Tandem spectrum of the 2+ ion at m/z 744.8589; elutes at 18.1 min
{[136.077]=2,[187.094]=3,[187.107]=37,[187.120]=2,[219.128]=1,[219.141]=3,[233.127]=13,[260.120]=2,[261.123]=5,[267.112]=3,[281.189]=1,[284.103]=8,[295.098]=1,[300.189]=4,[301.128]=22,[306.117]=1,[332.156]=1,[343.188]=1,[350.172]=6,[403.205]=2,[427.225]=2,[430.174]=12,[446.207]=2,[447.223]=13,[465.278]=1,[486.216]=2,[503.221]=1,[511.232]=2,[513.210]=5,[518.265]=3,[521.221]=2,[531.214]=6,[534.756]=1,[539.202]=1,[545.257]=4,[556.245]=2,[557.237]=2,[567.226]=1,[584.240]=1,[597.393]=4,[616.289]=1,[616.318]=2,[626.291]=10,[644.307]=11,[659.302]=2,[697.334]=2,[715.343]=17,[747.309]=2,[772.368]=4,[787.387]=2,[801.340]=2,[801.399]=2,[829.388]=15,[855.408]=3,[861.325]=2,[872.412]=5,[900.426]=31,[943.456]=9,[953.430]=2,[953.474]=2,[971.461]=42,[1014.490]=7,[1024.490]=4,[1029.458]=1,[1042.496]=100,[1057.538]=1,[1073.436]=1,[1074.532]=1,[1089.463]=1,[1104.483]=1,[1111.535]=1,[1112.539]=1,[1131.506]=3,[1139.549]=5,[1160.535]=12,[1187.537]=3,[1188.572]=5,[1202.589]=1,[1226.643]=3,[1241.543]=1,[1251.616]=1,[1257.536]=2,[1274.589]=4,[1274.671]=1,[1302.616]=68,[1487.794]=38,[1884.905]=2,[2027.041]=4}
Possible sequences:
#1 YHETLAGGAAAPYPA [99%]
Elemental formula: C68H97N17O21
Protein match: Protein shisa-5 (SHISA5, Q8N114)
Species: Homo sapiens
Ions assigned:
136.077,imm Y
187.107,y2
233.127,internal-PY-CO
261.123,internal-PY
267.112,internal-HE
301.128,b2
350.172,y3
430.174,b3
447.223,y4
513.210,b4-H2O
518.265,y5
531.214,b4
626.291,b5-H2O
644.307,b5
697.334,b6-H2O
715.343,b6
772.368,b7
829.388,b8
900.426,b9
971.461,b10
1024.490,b11-H2O
1042.496,b11
1139.549,b12
1188.572,y13
1302.616,b13

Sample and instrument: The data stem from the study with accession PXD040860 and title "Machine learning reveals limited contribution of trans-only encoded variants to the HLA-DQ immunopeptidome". The sample was obtained from Homo sapiens. Sample details: run type: fraction series; strain: IHW09043; material: HLA-homozygous B lymphoblastoid cells; medium: RPMI with 15% fetal bovine serum and sodium pyruvate; extract: HLA-DQ-bound peptides (SPVL3 antibody affinity eluate); fraction: RP-HPLC fraction 19. Sample preparation did not include digestion with a protease. What were the spectra measured on? TripleTOF 5600.